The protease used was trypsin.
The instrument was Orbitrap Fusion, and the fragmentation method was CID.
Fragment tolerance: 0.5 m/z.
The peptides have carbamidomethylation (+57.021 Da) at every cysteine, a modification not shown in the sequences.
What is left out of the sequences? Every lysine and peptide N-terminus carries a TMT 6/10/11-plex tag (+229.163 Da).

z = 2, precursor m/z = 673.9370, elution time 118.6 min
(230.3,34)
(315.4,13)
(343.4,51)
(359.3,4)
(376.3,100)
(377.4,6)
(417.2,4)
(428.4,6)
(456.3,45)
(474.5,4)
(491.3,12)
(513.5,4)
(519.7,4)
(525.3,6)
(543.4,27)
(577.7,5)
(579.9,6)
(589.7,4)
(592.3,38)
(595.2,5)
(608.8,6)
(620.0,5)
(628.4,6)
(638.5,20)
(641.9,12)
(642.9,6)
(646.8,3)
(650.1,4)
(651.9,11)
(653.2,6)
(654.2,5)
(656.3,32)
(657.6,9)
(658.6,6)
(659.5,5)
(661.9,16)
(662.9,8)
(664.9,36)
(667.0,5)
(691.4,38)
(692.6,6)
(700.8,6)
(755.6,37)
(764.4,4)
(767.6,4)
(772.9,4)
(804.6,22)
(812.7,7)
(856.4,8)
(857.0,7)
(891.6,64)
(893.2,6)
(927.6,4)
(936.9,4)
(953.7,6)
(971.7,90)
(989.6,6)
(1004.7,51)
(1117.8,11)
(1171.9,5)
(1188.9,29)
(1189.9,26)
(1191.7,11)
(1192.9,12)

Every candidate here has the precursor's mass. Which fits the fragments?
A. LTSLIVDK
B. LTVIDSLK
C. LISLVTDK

Choice C (LISLVTDK).

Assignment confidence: almost certain, 99%
Peak assignments:
315.4,a1
343.4,b1
359.3,y1-NH3
376.3,y1
377.4,y1 13C
428.4,a2
456.3,b2
474.5,y2-NH3
491.3,y2
525.3,b3-H2O
543.4,b3
592.3,y3
638.5,b4-H2O
656.3,b4
664.9,p-H2O++
691.4,y4
755.6,b5
804.6,y5
891.6,y6
953.7,b7-H2O
971.7,b7
1004.7,y7